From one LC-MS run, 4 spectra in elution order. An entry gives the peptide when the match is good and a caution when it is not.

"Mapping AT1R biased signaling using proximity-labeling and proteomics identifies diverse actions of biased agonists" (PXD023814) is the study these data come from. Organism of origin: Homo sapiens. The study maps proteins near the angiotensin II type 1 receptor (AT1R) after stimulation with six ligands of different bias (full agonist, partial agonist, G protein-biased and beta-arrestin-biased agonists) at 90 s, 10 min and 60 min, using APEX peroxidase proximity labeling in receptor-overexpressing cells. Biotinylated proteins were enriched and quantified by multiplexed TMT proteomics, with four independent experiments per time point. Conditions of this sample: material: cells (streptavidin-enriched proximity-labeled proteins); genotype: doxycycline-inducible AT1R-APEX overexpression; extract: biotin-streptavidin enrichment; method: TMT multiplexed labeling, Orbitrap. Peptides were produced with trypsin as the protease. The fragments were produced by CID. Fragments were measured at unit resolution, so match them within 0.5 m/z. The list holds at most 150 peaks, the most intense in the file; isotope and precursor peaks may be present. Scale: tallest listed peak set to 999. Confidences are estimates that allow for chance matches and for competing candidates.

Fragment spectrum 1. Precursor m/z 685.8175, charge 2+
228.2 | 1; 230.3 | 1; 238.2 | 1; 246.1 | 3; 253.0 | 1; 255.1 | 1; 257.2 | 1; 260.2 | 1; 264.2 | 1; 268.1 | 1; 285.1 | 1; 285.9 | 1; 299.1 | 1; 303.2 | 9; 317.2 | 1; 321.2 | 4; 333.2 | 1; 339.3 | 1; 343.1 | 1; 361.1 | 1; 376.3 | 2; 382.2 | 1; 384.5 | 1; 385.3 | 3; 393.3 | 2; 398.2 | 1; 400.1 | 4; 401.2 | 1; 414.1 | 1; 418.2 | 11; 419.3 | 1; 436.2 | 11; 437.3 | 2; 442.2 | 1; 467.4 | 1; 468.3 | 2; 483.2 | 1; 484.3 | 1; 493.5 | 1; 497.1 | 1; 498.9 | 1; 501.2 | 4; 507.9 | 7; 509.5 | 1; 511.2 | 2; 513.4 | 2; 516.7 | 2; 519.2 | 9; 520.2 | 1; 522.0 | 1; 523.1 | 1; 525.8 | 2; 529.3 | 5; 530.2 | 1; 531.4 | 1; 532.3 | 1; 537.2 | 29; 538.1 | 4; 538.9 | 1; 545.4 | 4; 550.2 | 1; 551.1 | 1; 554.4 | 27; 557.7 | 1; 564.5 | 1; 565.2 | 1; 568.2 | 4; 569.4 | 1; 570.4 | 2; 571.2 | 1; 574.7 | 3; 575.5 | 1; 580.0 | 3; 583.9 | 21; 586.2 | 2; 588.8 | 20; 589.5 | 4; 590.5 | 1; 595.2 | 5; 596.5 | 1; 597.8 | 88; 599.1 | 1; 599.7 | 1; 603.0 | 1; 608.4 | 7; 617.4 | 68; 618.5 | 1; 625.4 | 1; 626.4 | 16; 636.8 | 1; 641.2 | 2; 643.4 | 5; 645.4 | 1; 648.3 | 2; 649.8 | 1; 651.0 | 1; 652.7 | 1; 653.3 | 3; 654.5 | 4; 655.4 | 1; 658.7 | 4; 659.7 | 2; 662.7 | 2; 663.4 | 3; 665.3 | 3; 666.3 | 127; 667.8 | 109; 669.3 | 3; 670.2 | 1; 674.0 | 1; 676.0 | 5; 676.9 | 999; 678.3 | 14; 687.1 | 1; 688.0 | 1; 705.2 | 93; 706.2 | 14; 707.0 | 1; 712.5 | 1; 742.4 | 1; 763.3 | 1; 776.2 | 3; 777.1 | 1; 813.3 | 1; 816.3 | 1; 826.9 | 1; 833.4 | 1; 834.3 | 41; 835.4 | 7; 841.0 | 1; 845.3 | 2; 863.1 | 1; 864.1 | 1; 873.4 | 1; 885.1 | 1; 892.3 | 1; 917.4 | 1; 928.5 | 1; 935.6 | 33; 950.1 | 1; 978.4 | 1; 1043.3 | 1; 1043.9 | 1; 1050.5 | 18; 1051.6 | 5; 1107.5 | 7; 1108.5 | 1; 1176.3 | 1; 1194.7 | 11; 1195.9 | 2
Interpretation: [TMT6plex]-YDSAPATDGSGT, probability 90%
Mass error: +0.3 ppm | Backbone bonds with an ion: 3 of 11 | Peptide ends: one end was not made by the enzyme
Fragment matches: 537.2 [y6], 538.1 [y6 M+1], 666.3 [b4], 676.9 [p-H2O++], 705.2 [y8], 706.2 [y8 M+1], 834.3 [b6], 835.4 [b6 M+1], 935.6 [b7]

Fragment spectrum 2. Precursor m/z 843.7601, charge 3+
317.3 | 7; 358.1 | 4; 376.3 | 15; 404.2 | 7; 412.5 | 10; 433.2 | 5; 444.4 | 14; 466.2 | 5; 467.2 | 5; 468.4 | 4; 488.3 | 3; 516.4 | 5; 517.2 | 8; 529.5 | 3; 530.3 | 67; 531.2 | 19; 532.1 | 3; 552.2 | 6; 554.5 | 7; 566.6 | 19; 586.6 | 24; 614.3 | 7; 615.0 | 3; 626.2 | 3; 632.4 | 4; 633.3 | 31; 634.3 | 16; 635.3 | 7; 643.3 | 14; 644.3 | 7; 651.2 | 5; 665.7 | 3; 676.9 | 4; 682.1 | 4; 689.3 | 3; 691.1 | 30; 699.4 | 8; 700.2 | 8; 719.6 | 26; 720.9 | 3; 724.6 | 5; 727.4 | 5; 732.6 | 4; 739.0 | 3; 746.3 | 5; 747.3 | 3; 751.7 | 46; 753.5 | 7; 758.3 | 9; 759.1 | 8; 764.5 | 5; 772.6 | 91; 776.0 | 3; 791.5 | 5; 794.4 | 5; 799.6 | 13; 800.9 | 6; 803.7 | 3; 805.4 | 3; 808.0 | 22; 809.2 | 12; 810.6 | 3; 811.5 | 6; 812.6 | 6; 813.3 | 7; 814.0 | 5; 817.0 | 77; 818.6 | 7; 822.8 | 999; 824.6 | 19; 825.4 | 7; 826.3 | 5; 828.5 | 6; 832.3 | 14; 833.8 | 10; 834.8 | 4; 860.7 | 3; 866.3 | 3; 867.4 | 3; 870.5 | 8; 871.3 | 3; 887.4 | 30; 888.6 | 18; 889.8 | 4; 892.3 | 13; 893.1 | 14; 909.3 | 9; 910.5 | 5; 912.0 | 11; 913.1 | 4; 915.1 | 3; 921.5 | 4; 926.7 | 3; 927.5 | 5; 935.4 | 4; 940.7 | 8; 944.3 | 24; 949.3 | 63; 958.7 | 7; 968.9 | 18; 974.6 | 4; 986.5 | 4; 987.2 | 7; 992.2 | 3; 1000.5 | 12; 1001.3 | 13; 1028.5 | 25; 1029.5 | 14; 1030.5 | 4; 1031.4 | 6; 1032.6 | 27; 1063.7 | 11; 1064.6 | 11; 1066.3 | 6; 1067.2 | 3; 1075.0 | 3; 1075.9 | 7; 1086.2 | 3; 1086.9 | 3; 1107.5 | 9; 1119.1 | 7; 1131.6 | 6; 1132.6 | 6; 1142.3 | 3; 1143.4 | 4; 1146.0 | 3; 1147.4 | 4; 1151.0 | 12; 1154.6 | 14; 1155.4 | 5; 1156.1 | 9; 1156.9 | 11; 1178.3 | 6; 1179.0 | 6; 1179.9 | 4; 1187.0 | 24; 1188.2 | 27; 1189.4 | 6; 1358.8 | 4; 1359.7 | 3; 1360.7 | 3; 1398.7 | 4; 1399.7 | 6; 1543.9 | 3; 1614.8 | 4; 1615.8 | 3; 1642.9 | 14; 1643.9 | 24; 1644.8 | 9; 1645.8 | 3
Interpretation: [TMT6plex]-SSPLGQNDNSEYVPM[Oxidation]LPGK[TMT6plex] with a sodium ion in place of a proton (+21.982 Da); the site is not settled, probability 40%
Fragment matches: 530.3 [y3], 531.2 [y3 M+1], 691.1 [b11++], 751.7 [y11++], 772.6 [b12++], 887.4 [y6], 944.3 [b15++], 949.3 [y15-H2O++], 1028.5 [b8], 1029.5 [b8 M+1]

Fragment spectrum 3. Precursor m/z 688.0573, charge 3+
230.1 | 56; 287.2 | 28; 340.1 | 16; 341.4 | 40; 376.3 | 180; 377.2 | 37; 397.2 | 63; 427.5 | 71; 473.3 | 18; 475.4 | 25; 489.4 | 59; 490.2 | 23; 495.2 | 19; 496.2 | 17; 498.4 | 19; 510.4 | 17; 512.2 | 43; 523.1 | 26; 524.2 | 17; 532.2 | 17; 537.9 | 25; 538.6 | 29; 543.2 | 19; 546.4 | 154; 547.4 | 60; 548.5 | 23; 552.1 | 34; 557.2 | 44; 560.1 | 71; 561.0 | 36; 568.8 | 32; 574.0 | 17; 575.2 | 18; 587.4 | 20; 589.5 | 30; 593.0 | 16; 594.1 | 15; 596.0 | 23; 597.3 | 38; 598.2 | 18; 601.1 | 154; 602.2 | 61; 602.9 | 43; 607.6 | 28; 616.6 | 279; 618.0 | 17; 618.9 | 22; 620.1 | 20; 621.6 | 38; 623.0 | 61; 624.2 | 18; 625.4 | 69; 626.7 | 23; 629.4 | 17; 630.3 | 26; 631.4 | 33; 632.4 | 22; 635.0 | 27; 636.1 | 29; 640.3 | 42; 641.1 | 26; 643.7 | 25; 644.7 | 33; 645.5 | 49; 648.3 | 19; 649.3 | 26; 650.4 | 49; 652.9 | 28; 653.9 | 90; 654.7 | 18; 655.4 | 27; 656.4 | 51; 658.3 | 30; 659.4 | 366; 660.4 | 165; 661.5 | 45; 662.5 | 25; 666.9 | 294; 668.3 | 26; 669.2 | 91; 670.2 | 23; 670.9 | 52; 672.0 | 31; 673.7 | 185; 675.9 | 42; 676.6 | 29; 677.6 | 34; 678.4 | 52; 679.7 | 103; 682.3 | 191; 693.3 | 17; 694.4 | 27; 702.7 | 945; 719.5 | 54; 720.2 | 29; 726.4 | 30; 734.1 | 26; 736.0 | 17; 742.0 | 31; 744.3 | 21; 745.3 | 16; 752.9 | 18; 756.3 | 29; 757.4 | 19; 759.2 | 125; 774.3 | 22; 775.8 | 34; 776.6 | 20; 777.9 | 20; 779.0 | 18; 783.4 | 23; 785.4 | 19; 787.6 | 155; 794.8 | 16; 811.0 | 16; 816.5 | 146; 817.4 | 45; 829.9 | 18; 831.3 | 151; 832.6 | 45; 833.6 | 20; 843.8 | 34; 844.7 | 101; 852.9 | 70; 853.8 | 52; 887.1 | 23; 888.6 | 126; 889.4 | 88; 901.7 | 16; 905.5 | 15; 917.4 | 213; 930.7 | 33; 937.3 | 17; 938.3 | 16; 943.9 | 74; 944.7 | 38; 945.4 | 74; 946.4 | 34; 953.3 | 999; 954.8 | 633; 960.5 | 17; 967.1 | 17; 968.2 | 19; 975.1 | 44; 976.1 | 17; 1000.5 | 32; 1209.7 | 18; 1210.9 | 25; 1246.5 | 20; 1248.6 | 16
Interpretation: not identified

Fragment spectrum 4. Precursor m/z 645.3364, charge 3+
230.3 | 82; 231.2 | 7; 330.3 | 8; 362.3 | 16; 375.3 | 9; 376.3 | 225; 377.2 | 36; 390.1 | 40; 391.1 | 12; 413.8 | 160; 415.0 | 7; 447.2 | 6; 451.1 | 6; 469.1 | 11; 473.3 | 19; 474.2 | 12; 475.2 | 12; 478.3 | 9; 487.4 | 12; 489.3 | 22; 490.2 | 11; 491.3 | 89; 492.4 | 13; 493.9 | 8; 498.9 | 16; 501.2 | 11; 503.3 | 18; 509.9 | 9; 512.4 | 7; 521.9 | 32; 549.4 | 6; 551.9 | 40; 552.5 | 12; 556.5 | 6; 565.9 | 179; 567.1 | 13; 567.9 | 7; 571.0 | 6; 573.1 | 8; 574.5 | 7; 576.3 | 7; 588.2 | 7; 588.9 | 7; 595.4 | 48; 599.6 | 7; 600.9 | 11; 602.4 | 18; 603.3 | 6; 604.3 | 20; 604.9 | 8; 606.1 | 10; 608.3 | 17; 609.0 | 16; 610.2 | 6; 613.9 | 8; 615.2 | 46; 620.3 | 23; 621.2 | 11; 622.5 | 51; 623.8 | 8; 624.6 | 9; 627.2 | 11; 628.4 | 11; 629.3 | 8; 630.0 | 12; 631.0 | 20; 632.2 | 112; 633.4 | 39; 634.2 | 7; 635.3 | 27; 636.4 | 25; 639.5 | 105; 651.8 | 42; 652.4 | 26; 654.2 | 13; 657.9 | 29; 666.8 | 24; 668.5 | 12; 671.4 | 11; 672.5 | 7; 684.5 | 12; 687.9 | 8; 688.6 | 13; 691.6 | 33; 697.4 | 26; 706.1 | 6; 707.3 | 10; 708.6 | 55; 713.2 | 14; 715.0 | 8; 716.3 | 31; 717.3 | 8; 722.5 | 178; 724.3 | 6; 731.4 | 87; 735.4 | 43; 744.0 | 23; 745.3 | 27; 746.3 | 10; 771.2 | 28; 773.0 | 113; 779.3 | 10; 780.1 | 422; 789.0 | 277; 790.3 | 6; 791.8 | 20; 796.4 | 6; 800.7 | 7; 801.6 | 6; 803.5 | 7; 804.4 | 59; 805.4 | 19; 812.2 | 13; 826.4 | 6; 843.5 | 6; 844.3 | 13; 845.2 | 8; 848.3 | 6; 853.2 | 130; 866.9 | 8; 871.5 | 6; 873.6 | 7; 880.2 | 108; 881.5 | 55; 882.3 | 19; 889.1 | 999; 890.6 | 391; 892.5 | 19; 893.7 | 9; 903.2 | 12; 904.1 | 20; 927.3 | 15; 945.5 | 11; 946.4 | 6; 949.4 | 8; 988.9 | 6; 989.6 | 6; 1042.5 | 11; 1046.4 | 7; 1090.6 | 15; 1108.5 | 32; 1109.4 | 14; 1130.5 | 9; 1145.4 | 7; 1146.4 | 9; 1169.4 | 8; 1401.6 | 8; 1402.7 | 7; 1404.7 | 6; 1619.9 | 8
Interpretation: [TMT6plex]-C[Carbamidomethyl]LELFSELAEDK[TMT6plex] with a sodium ion in place of a proton (+21.982 Da); the site is not settled, probability 90%
Fragment matches: 376.3 [y1], 377.2 [y1 M+1], 390.1 [b1], 391.1 [b1 M+1], 491.3 [y2], 492.4 [y2 M+1], 521.9 [y7++], 565.9 [b7++], 595.4 [y8++], 620.3 [y3], 621.2 [y3 M+1], 622.5 [b8++], 632.2 [b3], 633.4 [b3 M+1], 639.5 [p-H2O+++], 651.8 [y9++], 657.9 [b9++], 691.6 [y4], 716.3 [y10++], 722.5 [b10++], 745.3 [b4], 746.3 [b4 M+1], 773.0 [y11++], 780.1 [b11++], 804.4 [y5], 805.4 [y5 M+1]